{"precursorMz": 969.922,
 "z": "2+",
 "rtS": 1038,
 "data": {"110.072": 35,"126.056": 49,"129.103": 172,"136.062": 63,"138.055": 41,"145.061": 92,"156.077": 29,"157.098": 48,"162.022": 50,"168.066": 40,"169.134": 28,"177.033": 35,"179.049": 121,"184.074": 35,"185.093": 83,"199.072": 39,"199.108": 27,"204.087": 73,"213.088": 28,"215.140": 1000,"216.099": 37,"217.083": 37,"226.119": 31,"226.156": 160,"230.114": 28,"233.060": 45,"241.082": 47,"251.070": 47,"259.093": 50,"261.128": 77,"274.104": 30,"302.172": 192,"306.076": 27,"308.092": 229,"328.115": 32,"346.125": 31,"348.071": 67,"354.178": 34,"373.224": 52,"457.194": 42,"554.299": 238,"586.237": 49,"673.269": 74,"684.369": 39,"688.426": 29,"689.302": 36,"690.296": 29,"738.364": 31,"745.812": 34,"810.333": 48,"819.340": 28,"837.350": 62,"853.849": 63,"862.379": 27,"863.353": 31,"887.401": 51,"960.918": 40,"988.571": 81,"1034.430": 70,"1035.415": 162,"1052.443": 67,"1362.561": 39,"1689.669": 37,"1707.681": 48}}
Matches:
  QSPQQHSSGDPTEEESPV - high
Molecular formula: C78H119N23O35 | Intensity explained: 57% | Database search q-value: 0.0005 | Protein: Monocarboxylate transporter 1 (Slc16a1, P53986) | Observed mass: 1937.829 Da
Assignments: imm. H = 110.072; int(SG) = 145.061; int(SP-CO) = 157.098; int(SP) = 185.093; b2-NH3 = 199.072; int(PT) = 199.108; int(DP) = 213.088; y2 = 215.140; b2 = 216.099; int(ES) = 217.083; int(PQ) = 226.119; int(EE-H2O) = 241.082; int(EE) = 259.093; y3 = 302.172; int(EES-H2O) = 328.115; int(EES) = 346.125; int(PQQ) = 354.178; int(PTEE) = 457.194; int(PTEEE) = 586.237; int(PTEEES) = 673.269; y6 = 689.302; b13^2 = 690.296; b14-H2O^2 = 745.812; b15-H2O^2 = 810.333; b15^2 = 819.340; b16-H2O^2 = 853.849; y16^2 = 862.379; y8 = 887.401; precursor-H2O^2 = 960.918; b10-H2O = 1034.430; b10-NH3 = 1035.415; b10 = 1052.443; b13-NH3 = 1362.561; b16-NH3 = 1707.681

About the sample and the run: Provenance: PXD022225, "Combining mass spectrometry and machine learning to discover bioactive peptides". The sample was sourced from Mus musculus. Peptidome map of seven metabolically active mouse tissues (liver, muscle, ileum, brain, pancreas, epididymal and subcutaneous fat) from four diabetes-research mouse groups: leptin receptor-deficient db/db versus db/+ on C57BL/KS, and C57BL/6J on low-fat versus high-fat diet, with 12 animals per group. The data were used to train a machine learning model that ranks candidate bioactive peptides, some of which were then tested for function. Sample conditions: material: liver; strain: C57BL/KS; genotype: Lepr db/+; health: lean control; time: age 15 weeks. No protease was used to prepare these peptides. Fragmentation by HCD.